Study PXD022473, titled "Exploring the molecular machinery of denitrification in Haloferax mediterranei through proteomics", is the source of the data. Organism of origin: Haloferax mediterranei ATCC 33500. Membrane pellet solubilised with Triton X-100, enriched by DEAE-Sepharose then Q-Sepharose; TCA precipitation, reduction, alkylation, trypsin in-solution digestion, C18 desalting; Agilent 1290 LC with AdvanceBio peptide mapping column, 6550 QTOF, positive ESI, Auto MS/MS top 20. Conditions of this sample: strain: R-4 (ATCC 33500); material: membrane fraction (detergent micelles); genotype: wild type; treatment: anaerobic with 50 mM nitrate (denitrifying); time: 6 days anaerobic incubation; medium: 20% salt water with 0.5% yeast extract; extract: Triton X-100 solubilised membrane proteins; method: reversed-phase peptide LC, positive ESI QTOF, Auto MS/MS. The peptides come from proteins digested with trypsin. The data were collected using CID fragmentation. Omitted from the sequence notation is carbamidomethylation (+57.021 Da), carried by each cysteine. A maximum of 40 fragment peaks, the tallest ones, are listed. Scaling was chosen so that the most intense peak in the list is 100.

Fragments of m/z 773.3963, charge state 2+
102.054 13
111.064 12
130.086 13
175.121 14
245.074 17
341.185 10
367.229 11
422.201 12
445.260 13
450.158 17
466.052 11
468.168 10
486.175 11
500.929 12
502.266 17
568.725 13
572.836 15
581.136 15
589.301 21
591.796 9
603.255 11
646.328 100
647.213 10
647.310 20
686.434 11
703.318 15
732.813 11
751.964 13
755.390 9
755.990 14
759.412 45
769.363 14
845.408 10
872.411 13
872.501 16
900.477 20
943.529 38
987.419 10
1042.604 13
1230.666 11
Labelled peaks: 175.121 -> y1 | 445.260 -> y4 | 502.266 -> y5 | 589.301 -> y6 | 646.328 -> y7 | 759.412 -> y8 | 872.501 -> y9 | 943.529 -> y10 | 1042.604 -> y11 | 1230.666 -> y13 | 245.074 -> b2 | 603.255 -> b6 | 900.477 -> b9 | 486.175 -> b5-H2O | 769.363 -> b8-H2O | 102.054 -> a1
Peptide: EDASTVALIGSGAQAR 99%
Calculated mass: 1544.7794 Da
Explained intensity: 56%
Backbone bonds with an ion: 11 of 15
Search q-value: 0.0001
Protein: Ornithine cyclodeaminase (ocd1, I3R8I3)
Position in protein: 122-137
Organism: Haloferax mediterranei
Observed mass: 1544.778 Da
Stretches of unproven order: E1-D2, S4-T5, A13-A15